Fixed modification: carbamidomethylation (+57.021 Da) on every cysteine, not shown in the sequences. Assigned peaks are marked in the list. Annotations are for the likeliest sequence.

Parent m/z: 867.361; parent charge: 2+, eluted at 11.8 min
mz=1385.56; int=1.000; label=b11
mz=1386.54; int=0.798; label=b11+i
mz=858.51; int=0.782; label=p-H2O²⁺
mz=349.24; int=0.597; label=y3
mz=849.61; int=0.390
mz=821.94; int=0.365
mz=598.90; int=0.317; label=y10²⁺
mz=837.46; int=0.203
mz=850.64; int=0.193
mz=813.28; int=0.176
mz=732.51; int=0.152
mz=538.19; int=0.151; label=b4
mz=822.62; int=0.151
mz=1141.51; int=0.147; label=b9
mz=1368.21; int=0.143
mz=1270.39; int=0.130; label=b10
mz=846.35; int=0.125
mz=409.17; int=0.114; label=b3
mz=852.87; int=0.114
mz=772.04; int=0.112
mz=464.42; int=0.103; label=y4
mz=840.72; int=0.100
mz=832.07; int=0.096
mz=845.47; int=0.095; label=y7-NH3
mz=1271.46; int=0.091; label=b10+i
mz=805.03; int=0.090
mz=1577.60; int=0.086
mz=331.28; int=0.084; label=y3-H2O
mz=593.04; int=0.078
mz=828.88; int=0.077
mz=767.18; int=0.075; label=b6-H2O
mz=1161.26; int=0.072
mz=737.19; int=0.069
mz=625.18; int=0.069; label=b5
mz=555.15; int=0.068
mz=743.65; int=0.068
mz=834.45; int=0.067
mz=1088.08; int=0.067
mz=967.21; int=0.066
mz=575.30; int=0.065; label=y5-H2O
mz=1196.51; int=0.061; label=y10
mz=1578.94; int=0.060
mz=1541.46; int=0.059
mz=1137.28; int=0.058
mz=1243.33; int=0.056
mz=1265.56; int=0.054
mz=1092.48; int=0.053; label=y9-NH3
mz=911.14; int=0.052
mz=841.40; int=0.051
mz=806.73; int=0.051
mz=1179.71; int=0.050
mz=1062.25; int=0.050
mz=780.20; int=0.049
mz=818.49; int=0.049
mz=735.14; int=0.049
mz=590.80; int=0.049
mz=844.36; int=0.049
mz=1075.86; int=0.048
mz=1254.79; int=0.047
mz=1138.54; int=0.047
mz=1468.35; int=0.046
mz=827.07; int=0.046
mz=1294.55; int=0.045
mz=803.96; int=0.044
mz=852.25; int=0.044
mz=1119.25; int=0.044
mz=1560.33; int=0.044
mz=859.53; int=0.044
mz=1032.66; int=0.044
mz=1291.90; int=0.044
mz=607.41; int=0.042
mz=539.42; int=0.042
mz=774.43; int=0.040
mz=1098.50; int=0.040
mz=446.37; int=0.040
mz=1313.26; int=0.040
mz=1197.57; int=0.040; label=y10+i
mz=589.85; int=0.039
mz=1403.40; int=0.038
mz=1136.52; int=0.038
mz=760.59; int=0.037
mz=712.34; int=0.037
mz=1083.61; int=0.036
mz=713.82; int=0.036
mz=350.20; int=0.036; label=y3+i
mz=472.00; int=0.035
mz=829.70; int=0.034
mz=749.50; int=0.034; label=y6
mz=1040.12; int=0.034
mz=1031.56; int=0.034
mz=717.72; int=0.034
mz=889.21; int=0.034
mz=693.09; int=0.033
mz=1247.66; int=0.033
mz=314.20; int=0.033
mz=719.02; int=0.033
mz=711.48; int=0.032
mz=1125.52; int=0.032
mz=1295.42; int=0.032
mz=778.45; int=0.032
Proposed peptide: [Gln->pyro-Glu]-QHCESCSIREDSSR, confident
Modifications: cyclisation to pyroglutamate on the N-terminus
Elemental formula: C65H104N24O28S2
Calculated monoisotopic mass: 1732.6893 Da
Explained intensity: 47%
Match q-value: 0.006
From protein: RNA-binding protein involved in heterochromatin assembly dri1 (dri1, O13801)
Protein positions: 49-62
Taxon: Schizosaccharomyces pombe

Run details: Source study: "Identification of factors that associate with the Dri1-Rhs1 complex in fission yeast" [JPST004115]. The sample was taken from Schizosaccharomyces pombe. Experimental condition: treatment: Dri1-Rhs1 complex pull-down. Enzyme used for proteolysis: trypsin. The peptide ions were fragmented by CID; the mass spectrometer was LTQ Orbitrap. Fragments were measured at unit resolution, so match them within 0.5 m/z.